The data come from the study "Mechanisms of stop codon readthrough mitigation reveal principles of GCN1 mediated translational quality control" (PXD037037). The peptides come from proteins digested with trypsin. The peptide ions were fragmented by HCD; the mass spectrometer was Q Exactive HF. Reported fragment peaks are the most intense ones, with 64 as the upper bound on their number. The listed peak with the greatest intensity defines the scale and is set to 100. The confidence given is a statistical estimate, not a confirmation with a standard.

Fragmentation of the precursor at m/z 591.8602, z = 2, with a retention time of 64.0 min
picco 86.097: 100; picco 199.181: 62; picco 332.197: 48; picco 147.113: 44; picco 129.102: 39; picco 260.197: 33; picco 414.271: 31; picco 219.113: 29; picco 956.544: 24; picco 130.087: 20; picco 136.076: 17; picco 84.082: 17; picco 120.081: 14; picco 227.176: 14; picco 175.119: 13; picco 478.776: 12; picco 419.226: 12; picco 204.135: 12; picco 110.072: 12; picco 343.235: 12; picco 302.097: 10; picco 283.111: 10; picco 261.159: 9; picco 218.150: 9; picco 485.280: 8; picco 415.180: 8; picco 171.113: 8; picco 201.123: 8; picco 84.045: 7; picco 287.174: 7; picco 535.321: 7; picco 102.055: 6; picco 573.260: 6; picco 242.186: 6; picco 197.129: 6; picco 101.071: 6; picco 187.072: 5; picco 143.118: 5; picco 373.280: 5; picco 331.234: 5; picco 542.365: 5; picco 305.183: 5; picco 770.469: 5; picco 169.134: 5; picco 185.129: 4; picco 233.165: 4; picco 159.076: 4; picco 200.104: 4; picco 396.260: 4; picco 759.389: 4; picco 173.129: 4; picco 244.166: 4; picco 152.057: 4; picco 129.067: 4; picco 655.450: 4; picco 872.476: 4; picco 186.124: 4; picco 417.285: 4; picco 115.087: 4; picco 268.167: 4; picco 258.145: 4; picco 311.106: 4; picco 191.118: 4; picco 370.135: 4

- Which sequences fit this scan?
  1. IIGEDLKPVAK (0.99)

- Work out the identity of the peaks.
  147.113 [y1], 218.150 [y2], 414.271 [y4], 542.365 [y5], 655.450 [y6], 770.469 [y7], 956.544 [y9], 478.776 [y9(2+)], 535.321 [y10(2+)], 227.176 [b2], 129.102 [y1-H2O], 130.087 [y1-NH3], 201.123 [y2-NH3], 396.260 [y4-H2O], 199.181 [a2], 143.118 [int IG-CO], 159.076 [int GE-CO], 169.134 [int PV-CO], 171.113 [int IG], 187.072 [int GE], 197.129 [int PV], 242.186 [int LK], 268.167 [int PVA], 302.097 [int GED], 415.180 [int IGED], 84.045 [Imm-E-H2O], 84.082 [Imm-K-NH3], 86.097 [Imm-L/I], 102.055 [Imm-E]